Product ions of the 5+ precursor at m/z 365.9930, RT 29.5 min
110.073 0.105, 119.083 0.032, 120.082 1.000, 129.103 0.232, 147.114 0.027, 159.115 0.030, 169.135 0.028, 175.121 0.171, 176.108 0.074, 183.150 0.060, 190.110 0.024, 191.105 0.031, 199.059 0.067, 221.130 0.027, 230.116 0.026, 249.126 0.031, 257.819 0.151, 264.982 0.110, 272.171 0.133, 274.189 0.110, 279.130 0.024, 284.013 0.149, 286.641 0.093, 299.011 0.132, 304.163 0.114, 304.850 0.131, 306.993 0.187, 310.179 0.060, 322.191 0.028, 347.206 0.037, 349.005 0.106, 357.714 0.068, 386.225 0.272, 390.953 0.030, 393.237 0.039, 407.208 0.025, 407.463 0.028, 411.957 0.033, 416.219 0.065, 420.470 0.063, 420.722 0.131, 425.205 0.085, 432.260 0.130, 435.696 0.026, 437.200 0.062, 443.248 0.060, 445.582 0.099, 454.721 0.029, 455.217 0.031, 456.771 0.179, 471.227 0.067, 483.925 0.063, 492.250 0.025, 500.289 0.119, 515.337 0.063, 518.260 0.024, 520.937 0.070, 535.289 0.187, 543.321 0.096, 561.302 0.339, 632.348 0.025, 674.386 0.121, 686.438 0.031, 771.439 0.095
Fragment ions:
Imm-H: 110.073
Imm-F: 120.082
y1: 175.121
a2: 221.130
internal TQ: 230.116
b2: 249.126
y6^3: 257.819
y2: 304.163
y6^2: 386.225
y3: 432.260
y7^2: 443.248
y11^3: 445.582
b8^2: 471.227
y12^3: 483.925
y9^2: 535.289
y4: 561.302
y5: 674.386
y6: 771.439
First choice: FTQDHKPSNPLEKER
Match confidence: 99%
Lower-ranked matches: none in contention
Monoisotopic mass: 1824.9119 Da
Precursor error: +9.2 ppm
From protein: Protein phosphatase 1A (PPM1A, P35813)
Position in protein: 160-174
Taxon: Homo sapiens
Precursor neutral mass: 1824.929 Da
Order not fixed by the main ion series: F1-T2, H5-K6, P7-S8

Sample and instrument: In terms of species, the sample is from Homo sapiens. MS2 fragmentation method: HCD.